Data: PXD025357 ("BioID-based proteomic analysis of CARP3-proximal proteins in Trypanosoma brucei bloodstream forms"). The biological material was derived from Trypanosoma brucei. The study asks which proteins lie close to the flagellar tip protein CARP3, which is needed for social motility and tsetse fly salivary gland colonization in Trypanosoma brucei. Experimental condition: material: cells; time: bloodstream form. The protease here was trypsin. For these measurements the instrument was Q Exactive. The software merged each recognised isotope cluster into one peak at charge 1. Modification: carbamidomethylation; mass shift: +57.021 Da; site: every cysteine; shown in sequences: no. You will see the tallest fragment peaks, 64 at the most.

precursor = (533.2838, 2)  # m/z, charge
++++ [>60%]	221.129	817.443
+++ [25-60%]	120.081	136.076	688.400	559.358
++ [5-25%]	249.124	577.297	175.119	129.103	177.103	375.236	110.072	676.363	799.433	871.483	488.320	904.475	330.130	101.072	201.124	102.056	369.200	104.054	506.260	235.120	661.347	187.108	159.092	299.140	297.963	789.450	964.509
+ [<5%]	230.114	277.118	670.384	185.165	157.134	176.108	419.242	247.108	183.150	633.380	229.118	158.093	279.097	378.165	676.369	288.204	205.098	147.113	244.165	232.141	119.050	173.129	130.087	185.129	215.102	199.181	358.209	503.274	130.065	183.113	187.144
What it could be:
- TFEEALSLR (confident, 99%)
Elemental formula: C47H76N12O16 | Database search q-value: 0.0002 | Precursor neutral mass: 1064.553 Da
Peak labels: 221.13 is a2; 817.44 is y7; 120.08 is Imm-F; 688.40 is y6; 559.36 is y5; 249.12 is b2; 175.12 is y1; 375.24 is y3; 799.43 is y7-H2O; 488.32 is y4; 330.13 is internal-EEA; 201.12 is internal-LS; 102.06 is Imm-E; 964.51 is y8; 277.12 is internal-FE; 670.38 is y6-H2O; 157.13 is internal-AL-CO; 158.09 is y1-NH3; 378.17 is b3; 288.20 is y2; 173.13 is internal-LS-CO; 185.13 is internal-AL; 358.21 is y3-NH3; 183.11 is internal-LS-H2O